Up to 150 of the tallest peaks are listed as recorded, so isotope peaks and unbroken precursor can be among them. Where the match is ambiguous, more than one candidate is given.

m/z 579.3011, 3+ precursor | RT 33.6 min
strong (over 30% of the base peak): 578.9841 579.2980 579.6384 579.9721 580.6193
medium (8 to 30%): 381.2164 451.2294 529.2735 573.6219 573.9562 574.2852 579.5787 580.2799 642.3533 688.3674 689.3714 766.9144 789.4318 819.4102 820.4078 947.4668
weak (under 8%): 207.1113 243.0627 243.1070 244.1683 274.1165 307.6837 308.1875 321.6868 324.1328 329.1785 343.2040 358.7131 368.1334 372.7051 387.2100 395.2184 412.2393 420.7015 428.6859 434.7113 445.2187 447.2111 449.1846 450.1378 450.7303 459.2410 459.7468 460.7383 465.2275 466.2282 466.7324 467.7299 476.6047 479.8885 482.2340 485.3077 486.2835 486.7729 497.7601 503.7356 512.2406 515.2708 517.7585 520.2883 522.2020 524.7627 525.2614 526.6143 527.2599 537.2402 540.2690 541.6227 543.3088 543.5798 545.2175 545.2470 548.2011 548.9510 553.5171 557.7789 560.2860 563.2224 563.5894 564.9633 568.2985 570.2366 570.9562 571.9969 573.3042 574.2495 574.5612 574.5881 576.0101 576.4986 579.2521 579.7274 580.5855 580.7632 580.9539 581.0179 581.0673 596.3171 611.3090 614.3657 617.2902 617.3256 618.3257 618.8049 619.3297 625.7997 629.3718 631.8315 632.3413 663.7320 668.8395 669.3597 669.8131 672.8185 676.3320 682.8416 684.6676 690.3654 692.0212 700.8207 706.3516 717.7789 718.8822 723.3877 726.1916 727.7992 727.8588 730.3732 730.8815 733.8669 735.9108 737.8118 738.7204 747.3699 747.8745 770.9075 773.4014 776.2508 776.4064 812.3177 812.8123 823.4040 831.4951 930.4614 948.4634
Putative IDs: {"KRN[+0.9840]EIFQMAMLEPK": 0.95}
PTMs: deamidation on N3
Elemental formula: C76H126N20O22S2
Monoisotopic mass: 1734.8797 Da
Precursor mass error: +1.0 ppm
Share of listed intensity explained: 30%
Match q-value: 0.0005
Measured neutral mass: 1734.881 Da
Order taken from the database: K1-N3, L11-E12, P13-K14
Annotation:
244.1683: y2
321.6868: b5++
395.2184: b6++
447.2111: int. MAML
450.7303: b7-NH3++
459.2410: b7++
459.7468: b7++ iso1
465.2275: y8-H2O++
486.2835: y4
512.2406: b4-NH3
524.7627: b8++
529.2735: b4
560.2860: b9++
573.3042: p-H2O+++
573.6219: p-NH3+++
573.9562: p-NH3+++ iso1
574.2852: p-NH3+++ iso2
579.2980: p+++
614.3657: a5
617.2902: b10-NH3++
617.3256: y5
618.3257: y5 iso1
625.7997: b10++
642.3533: b5
668.8395: y11++
688.3674: y6
789.4318: b6
819.4102: y7
947.4668: y8
948.4634: y8 iso1

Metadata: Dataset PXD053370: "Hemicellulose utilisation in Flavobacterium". The sample is from Flavobacterium sp. F52. The sample: strain: DSM2064 (UW101); material: whole cells; medium: minimal A medium with xyloglucan. Proteolytic enzyme: trypsin. These spectra were measured on Orbitrap Fusion.